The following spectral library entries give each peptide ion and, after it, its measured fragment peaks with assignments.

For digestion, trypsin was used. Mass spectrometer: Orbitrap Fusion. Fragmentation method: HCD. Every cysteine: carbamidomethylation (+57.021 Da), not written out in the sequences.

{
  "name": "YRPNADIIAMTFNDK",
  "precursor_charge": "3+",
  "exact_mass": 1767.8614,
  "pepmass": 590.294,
  "mz_values": [147.113, 157.133, 171.149, 185.128, 199.144, 199.180, 227.175, 249.159, 262.140, 320.171, 359.169, 376.183, 415.711, 436.239, 492.781, 523.251, 609.334, 624.298, 628.312, 717.331, 720.340, 720.395, 721.344, 723.351, 744.388, 755.339, 759.352, 807.471, 826.375, 829.385, 830.411, 833.423, 834.427, 871.469, 939.460, 943.492, 950.449, 957.501, 984.554, 1014.534],
  "intensity_values": [0.07, 0.09, 0.22, 0.07, 0.29, 0.18, 0.11, 0.09, 0.09, 0.08, 0.10, 0.17, 0.07, 0.56, 0.18, 0.19, 0.07, 0.35, 0.10, 1.00, 0.12, 0.07, 0.27, 0.13, 0.09, 0.38, 0.14, 0.14, 0.60, 0.10, 0.89, 0.12, 0.26, 0.40, 0.15, 0.17, 0.09, 0.11, 0.08, 0.10],
  "assignment": ["y1+", "IA-CO internal", "", "IA internal", "", "II-CO internal", "II internal", "", "y2+", "b2+", "b6++", "y3+", "b7++", "", "", "y4+", "", "y5+", "", "b6+", "", "", "", "", "", "y6+", "", "", "y7+", "", "b7+", "", "", "", "y8+", "b8+", "", "", "", "b9+"]
}
How sure: 99%

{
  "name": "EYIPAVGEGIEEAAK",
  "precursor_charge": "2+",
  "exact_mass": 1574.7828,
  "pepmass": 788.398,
  "mz_values": [136.076, 141.102, 147.113, 169.097, 173.459, 175.119, 185.164, 186.123, 187.144, 197.128, 201.123, 213.160, 215.139, 216.098, 231.097, 243.134, 247.108, 265.118, 268.165, 275.102, 293.113, 310.176, 345.140, 505.244, 547.272, 585.803, 588.266, 717.377, 753.376, 774.332, 790.395, 903.440, 1002.508, 1039.580, 1073.546, 1119.509, 1121.521, 1170.598, 1361.575, 1365.587],
  "intensity_values": [0.38, 0.18, 0.19, 0.33, 0.10, 0.13, 0.37, 0.10, 0.07, 0.09, 0.08, 0.16, 0.14, 0.13, 0.07, 0.15, 0.14, 0.79, 0.16, 0.21, 0.75, 0.08, 0.17, 0.09, 0.09, 0.37, 0.07, 0.16, 0.07, 0.10, 0.14, 0.47, 0.30, 0.21, 0.16, 0.09, 0.08, 1.00, 0.07, 0.07],
  "assignment": ["imm Y", "PA-CO internal", "y1+", "PA internal", "", "", "", "", "", "", "y2-NH3+", "", "IE-CO internal", "", "", "IE internal", "", "a2+", "PAV internal", "b2-H2O+", "b2+", "", "", "", "y5+", "y12++", "", "y7+", "", "", "", "y9+", "y10+", "", "y11+", "", "", "y12+", "", ""]
}
How sure: 99%